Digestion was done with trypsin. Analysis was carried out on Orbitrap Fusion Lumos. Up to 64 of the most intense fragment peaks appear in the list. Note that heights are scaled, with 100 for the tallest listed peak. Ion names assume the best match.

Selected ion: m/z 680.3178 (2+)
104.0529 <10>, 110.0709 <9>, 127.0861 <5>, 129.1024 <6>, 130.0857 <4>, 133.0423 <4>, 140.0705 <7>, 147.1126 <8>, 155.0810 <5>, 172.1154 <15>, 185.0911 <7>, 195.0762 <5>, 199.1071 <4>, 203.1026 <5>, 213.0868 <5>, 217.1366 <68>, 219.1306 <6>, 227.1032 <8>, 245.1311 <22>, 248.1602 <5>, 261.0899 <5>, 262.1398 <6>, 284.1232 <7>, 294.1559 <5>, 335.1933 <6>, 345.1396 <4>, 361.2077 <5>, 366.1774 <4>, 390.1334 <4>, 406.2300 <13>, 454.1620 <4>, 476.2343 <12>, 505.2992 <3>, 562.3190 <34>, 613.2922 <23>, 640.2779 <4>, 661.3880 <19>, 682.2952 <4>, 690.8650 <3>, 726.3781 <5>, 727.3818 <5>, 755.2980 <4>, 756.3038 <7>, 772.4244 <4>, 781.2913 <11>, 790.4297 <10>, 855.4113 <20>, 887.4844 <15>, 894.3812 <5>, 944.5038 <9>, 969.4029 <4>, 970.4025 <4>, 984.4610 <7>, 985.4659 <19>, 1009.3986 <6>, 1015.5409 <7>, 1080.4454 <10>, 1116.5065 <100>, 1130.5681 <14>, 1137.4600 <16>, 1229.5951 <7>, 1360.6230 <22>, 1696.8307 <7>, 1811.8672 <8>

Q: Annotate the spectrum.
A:
- 104.05: imm M
- 110.07: imm H
- 129.10: y(1)-H2O
- 130.09: y(1)-NH3
- 147.11: y(1)
- 217.14: a(2)
- 245.13: b(2)
- 262.14: y(2)
- 361.21: y(3)
- 366.18: internal-LHD
- 390.13: internal-MEE
- 476.23: y(4)
- 613.29: y(5)
- 726.38: y(6)
- 855.41: y(7)
- 984.46: y(8)

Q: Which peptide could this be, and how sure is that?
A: MIMEELHDVDK (high)